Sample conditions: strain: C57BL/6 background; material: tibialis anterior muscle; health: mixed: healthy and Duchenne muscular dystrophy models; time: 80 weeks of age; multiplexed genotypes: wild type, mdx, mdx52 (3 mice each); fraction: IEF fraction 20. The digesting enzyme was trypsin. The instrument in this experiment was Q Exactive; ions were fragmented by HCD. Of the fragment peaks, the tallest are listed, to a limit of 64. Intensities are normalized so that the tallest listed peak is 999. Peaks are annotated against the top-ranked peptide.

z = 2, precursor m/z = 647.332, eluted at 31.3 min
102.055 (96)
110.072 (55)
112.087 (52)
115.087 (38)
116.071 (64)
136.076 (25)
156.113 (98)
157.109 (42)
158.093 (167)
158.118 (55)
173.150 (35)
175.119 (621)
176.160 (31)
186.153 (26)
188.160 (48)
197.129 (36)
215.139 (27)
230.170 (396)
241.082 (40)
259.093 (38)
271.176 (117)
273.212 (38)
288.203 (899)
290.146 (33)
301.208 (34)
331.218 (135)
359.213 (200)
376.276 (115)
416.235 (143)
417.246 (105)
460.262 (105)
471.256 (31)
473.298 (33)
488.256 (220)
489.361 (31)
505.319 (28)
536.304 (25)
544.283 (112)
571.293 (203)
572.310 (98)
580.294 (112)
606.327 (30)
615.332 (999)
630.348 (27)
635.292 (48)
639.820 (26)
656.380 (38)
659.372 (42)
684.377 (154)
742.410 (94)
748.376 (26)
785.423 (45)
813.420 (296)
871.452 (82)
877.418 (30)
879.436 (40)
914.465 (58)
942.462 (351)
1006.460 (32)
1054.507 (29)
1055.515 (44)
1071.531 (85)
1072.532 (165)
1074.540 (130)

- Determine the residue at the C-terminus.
  Arginine, written R.

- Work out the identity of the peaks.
  y1 +R = 175.12, y2 +I = 288.20, y3 +E = 417.25, y5 +LE = 659.37, b1 +(+229.16)-E = 359.21, b2 +E = 488.26, b3 +M(+15.99) = 635.29, b4 +L = 748.38, b5 +E = 877.42, b6 +E = 1006.46, y1-H2O = 157.11, y1-NH3 = 158.09, y2-NH3 = 271.18, y6-CH4SO = 742.41, y7-CH4SO = 871.45, b3-CH4SO = 571.29, b4-CH4SO = 684.38, b5-CH4SO = 813.42, b6-CH4SO = 942.46, a1 = 331.22, a2 = 460.26, prec-CH4SO²⁺ = 615.33, imm E = 102.06, imm R-NH3 = 112.09, cleaved tag = 230.17

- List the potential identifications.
  (+229.16)-EEM(+15.99)LEEIR (prob. 0.99)